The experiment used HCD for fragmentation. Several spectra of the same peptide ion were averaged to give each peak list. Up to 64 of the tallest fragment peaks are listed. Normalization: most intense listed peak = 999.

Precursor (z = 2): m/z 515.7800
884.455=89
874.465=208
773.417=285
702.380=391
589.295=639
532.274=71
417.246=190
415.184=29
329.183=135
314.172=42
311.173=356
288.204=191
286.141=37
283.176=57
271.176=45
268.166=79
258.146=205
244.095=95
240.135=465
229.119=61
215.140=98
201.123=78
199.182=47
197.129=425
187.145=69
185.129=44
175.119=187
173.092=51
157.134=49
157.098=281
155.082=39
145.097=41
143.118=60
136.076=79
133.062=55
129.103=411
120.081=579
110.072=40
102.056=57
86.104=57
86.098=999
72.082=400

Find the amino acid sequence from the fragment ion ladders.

The 2+ precursor at m/z 515.7800 corresponds to a neutral mass of 1029.545 Da.

y ladder (C-terminus first), start = water + proton (19.018):
y1 175.119: +156.101 = R
y2 288.204: +113.085 = L/I
y3 417.246: +129.042 = E
y4 532.274: +115.028 = D
y5 589.295: +57.021 = G
y6 702.380: +113.085 = L/I
y7 773.417: +71.037 = A
y8 874.465: +101.048 = T
Last y ion to whole peptide (MH+): 156.09 = a gap consistent with R, or G + V

Take a proton (1.007) as the start and read the b series from the N-terminus:
b 157.098: +156.091 = a gap consistent with R, or G + V
b 258.146: +101.048 = T
b 329.183: +71.037 = A

That gives <gap 156.091>TALGDELR; these steps do not settle the rest. L stands for leucine or isoleucine, which have the same mass.

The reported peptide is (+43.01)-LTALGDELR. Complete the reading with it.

156.091 Da is (+43.01)-L, whose residues add up to 156.090.
Whole peptide: calculated 1029.545 Da, measured 1029.545.

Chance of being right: 99%
Ions assigned: Imm-L/I at 86.098, Imm-E at 102.056, a1 at 129.103, TA-CO internal at 145.097, TA-H2O internal at 155.082, b1 at 157.098, AL-CO internal at 157.134, TA internal at 173.092, y1 at 175.119, AL internal at 185.129, b2-H2O at 240.135, b2 at 258.146, y2-NH3 at 271.176, LGD internal at 286.141, y2 at 288.204, b3-H2O at 311.173, b3 at 329.183, LGDE internal at 415.184, y3 at 417.246, y4 at 532.274, y5 at 589.295, y6 at 702.380, y7 at 773.417, y8 at 874.465